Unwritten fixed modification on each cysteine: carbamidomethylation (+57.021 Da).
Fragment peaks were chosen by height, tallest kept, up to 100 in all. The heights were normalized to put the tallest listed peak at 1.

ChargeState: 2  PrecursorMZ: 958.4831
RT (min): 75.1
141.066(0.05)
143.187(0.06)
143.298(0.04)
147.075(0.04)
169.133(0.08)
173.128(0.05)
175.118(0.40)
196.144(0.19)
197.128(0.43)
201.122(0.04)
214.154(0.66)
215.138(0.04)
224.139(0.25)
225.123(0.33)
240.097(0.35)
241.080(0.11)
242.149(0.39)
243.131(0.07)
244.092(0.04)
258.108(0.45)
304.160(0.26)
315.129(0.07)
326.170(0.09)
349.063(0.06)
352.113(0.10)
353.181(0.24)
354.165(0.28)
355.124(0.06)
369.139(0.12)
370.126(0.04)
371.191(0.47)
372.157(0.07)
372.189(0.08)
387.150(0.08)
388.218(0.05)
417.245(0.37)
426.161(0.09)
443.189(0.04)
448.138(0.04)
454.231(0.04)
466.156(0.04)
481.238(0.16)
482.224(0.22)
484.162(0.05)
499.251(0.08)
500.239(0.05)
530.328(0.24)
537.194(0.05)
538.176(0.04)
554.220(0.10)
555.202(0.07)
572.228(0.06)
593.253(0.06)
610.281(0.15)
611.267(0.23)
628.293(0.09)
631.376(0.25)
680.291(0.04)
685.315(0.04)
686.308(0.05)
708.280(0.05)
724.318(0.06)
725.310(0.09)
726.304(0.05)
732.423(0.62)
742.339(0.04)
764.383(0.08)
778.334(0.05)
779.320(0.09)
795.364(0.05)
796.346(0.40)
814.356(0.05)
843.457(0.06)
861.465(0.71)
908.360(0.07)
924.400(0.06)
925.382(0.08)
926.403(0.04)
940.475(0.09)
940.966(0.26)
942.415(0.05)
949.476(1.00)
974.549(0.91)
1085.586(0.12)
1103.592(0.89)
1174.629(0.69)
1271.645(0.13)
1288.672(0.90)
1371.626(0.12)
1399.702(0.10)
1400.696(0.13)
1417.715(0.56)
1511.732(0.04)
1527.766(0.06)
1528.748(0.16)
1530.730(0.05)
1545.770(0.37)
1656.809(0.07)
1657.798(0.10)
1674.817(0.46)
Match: QLEQENAELETTLLER, probability 99%
Modifications: none
Elemental formula: C80H134N22O32
Matched intensity: 84%
Bond coverage: 14 of 15
Species: Homo sapiens
Measured neutral mass: 1914.952 Da
Labelled peaks: 175.12 is y1, 197.13 is internal TL-H2O, 214.15 is a2, 215.14 is internal TL, 224.14 is b2-H2O, 225.12 is b2-NH3, 240.10 is internal EQ-H2O, 242.15 is b2, 243.13 is internal LE, 244.09 is internal EN, 258.11 is internal EQ, 304.16 is y2, 315.13 is internal ENA, 353.18 is b3-H2O, 354.17 is b3-NH3, 369.14 is internal EQE-H2O, 371.19 is b3, 387.15 is internal EQE, 417.25 is y3, 443.19 is internal QENA, 481.24 is b4-H2O, 482.22 is b4-NH3, 499.25 is b4, 530.33 is y4, 610.28 is b5-H2O, 611.27 is b5-NH3, 628.29 is b5, 631.38 is y5, 724.32 is b6-H2O, 725.31 is b6-NH3, 732.42 is y6, 742.34 is b6, 764.38 is y13-H2O^2, 795.36 is b7-H2O, 796.35 is b7-NH3, 843.46 is y7-H2O, 861.47 is y7, 924.40 is b8-H2O, 925.38 is b8-NH3, 942.42 is b8, 949.48 is parent-H2O^2, 974.55 is y8, 1085.59 is y9-H2O, 1103.59 is y9, 1174.63 is y10, 1271.65 is y11-NH3, 1288.67 is y11, 1399.70 is y12-H2O, 1400.70 is y12-NH3, 1417.72 is y12, 1527.77 is y13-H2O, 1528.75 is y13-NH3, 1545.77 is y13, 1656.81 is y14-H2O, 1657.80 is y14-NH3, 1674.82 is y14

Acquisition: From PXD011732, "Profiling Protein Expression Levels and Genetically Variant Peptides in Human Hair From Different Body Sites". The sample was obtained from Homo sapiens. The proteins were cleaved with trypsin. Spectra were recorded on Q Exactive using HCD fragmentation.